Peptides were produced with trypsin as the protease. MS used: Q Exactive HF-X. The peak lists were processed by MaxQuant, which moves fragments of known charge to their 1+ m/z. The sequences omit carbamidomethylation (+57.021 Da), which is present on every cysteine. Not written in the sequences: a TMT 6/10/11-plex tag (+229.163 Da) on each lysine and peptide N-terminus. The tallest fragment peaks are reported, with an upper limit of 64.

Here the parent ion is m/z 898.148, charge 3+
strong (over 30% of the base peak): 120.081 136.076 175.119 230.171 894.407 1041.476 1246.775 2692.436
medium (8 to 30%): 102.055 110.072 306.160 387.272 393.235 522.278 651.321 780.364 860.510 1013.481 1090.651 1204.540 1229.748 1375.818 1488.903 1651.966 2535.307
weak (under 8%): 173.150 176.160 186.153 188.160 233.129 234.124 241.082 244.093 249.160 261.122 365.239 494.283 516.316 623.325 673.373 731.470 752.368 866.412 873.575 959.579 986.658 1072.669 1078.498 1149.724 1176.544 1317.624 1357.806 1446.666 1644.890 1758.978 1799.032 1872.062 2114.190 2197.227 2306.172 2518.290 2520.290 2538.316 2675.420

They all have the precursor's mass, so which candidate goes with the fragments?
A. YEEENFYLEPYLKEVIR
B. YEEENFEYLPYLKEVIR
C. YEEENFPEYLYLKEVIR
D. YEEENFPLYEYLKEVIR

Final answer: A, YEEENFYLEPYLKEVIR. Per candidate, the matched b and y ions number 21 for A, 18 for B, 16 for C and 16 for D.

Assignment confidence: almost certain, 99%
Peak assignments:
m/z 102.06: immonium E
m/z 120.08: immonium F
m/z 136.08: immonium Y
m/z 175.12: y1
m/z 230.17: cleaved tag
m/z 233.13: int(PY-CO)
m/z 244.09: int(EN)
m/z 261.12: int(PY)
m/z 365.24: a1
m/z 387.27: y3
m/z 393.24: b1
m/z 494.28: a2
m/z 516.32: y4
m/z 522.28: b2
m/z 623.33: a3
m/z 651.32: b3
m/z 731.47: int(PYLK)
m/z 752.37: a4
m/z 780.36: b4
m/z 860.51: int(PYLKE)
m/z 866.41: a5
m/z 873.58: y5
m/z 894.41: b5
m/z 959.58: int(PYLKEV)
m/z 986.66: y6
m/z 1013.48: a6
m/z 1041.48: b6
m/z 1149.72: y7
m/z 1176.54: a7
m/z 1204.54: b7
m/z 1229.75: y8-NH3
m/z 1246.78: y8
m/z 1317.62: b8
m/z 1357.81: y9-H2O
m/z 1375.82: y9
m/z 1446.67: b9
m/z 1488.90: y10
m/z 1651.97: y11
m/z 1799.03: y12
m/z 2306.17: b14
m/z 2692.44: parent